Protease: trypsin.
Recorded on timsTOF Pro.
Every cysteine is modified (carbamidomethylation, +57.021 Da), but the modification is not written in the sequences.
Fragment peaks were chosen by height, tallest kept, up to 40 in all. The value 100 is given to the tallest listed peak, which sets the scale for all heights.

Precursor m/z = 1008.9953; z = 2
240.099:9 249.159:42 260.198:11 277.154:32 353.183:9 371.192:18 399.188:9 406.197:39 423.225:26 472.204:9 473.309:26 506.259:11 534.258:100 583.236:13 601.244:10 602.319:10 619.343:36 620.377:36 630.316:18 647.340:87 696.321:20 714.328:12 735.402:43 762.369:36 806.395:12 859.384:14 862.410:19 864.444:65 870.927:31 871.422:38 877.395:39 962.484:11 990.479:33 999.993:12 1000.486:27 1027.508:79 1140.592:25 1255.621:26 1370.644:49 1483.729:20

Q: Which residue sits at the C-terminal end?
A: That is lysine (K).

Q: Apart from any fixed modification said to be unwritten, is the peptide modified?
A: No, there is none to report.

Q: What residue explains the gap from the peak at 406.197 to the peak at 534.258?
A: Gap of 128.061 observed, consistent with residue mass 128.059 for glutamine (Q).

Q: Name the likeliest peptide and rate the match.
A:
  YIEQIDDLYEDFNVIK, firm, 99%

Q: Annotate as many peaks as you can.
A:
| m/z | ion |
|---|---|
| 249.159 | a2 |
| 260.198 | y2 |
| 277.154 | b2 |
| 353.183 | int(IEQ-H2O) |
| 371.192 | int(IEQ) |
| 406.197 | b3 |
| 472.204 | int(QIDD) |
| 473.309 | y4 |
| 506.259 | a4 |
| 534.258 | b4 |
| 619.343 | a5 |
| 620.377 | y5 |
| 630.316 | b5-NH3 |
| 647.340 | b5 |
| 735.402 | y6 |
| 762.369 | b6 |
| 806.395 | y13 2+ |
| 859.384 | b7-H2O |
| 862.410 | y14-NH3 2+ |
| 864.444 | y7 |
| 870.927 | y14 2+ |
| 871.422 | y14 2+ isotope |
| 877.395 | b7 |
| 962.484 | a8 |
| 990.479 | b8 |
| 999.993 | parent-H2O 2+ |
| 1000.486 | parent-NH3 2+ |
| 1027.508 | y8 |
| 1140.592 | y9 |
| 1255.621 | y10 |
| 1370.644 | y11 |
| 1483.729 | y12 |